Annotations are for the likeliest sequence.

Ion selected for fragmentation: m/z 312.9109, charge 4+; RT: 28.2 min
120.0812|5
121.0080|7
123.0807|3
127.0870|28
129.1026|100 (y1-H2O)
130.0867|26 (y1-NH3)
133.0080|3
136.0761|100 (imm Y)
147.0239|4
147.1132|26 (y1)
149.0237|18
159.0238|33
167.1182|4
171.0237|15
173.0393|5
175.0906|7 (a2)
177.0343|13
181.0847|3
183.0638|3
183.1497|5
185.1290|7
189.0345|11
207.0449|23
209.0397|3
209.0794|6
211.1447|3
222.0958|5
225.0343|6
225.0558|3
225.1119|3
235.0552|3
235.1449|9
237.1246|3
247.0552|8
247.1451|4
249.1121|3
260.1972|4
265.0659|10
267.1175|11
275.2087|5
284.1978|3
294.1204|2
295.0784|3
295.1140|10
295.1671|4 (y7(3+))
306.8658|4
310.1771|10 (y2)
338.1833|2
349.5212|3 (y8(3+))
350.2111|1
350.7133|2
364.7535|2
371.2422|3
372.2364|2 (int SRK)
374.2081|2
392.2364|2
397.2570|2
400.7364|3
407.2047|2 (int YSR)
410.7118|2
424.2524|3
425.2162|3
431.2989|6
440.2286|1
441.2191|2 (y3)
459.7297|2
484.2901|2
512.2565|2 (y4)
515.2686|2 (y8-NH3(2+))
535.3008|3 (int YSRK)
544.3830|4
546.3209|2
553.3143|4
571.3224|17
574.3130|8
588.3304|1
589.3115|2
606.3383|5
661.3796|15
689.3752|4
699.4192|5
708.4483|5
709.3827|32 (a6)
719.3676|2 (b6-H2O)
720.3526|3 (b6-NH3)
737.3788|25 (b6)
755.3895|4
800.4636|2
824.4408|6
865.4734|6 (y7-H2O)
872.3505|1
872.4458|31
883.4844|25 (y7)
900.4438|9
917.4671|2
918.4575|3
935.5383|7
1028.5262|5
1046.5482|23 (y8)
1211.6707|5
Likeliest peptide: AMYSRKAMYK (99%)
Backbone bonds with an ion: 6 of 9
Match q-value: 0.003
Protein: Large ribosomal subunit protein eL6 (RPL6, Q02878)
Organism: Homo sapiens

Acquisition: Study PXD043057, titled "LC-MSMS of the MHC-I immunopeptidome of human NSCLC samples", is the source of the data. Taxon: Homo sapiens. Conditions of this sample: material: lung tumor tissue; clinical group: non-small cell lung carcinoma; extract: MHC class I immunoprecipitation (W6/32), eluted peptides. Enzyme: none (no digestion step). Instrument = orbitrap.